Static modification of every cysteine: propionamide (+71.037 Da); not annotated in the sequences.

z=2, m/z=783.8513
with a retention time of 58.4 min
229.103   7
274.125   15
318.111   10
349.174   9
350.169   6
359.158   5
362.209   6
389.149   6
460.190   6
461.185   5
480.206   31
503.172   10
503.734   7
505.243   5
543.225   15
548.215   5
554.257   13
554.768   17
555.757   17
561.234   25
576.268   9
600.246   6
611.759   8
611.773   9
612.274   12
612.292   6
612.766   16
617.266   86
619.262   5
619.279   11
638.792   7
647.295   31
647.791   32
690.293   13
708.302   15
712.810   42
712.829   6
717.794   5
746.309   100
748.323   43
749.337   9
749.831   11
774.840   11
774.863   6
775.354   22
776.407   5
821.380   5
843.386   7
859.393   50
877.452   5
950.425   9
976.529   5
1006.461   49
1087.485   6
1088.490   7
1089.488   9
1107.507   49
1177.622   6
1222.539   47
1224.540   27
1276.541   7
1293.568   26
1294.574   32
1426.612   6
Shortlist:
1) AAMADTFLEHMCR: 99%
Chemical formula: C65H103N19O20S3
Calculated mass: 1565.6789 Da
Precursor mass error: +5.8 ppm
Explained intensity: 76%
Backbone bonds with an ion: 10 of 12
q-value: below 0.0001
Protein match: Pyruvate kinase PKM (PKM, P14618)
Position in protein: 20-32
Termini: one end was not made by the enzyme
Residues whose order the peaks leave open: M11-R13
Ions assigned: [(274.125, "b3"), (318.111, "internal MAD"), (362.209, "internal TFL"), (389.149, "internal AMAD"), (460.190, "b5"), (480.206, "y3"), (503.734, "y7++"), (543.225, "b6-H2O"), (554.257, "y8++"), (561.234, "b6"), (600.246, "y4-NH3"), (611.773, "y9++"), (612.274, "y9++ M+1"), (617.266, "y4"), (647.295, "y10++"), (647.791, "y10++ M+1"), (690.293, "b7-H2O"), (708.302, "b7"), (712.810, "y11++"), (746.309, "y5"), (748.323, "y12++"), (774.840, "prec-H2O++"), (821.380, "b8"), (859.393, "y6"), (950.425, "b9"), (1006.461, "y7"), (1087.485, "b10"), (1088.490, "b10 M+1"), (1089.488, "y8-H2O"), (1107.507, "y8"), (1222.539, "y9"), (1276.541, "y10-NH3"), (1293.568, "y10"), (1294.574, "y10 M+1")]

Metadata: Species of origin: Homo sapiens. Conditions of this sample: material: cerebral cortex; clinical group: chronic traumatic encephalopathy; extract: sarkosyl-insoluble fraction. The proteins underwent trypsin digestion. Recorded on timsTOF Pro.